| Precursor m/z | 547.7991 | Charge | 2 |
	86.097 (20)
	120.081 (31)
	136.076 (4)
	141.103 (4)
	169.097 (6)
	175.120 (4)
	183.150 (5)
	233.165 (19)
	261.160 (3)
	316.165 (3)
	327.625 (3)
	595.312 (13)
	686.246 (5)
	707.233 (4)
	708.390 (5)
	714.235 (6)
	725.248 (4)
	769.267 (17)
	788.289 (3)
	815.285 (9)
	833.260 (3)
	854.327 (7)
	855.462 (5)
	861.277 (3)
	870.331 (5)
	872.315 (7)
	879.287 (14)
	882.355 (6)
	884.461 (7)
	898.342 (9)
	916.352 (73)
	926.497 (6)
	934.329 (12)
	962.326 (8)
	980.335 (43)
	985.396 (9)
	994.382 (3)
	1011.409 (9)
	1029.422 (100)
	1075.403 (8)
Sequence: APAFLPWHR
Confidence: high, 99%
Competing matches: none
Elemental formula: C54H75N15O10
Precursor error: +1.4 ppm
Bonds covered: 5 of 8
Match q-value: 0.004
From protein: Tyrosinase (TYR, P14679)
Protein's organism: Homo sapiens
Neutral mass: 1093.584 Da
Ions assigned: L/I immonium 86.097, F immonium 120.081, a2 141.103, b2 169.097, y1 175.120, y4 595.312, y5 708.390, y6 855.462, y7 926.497

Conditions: The biological source of the sample is Homo sapiens. Protease digestion: not performed. Spectra from orbitrap.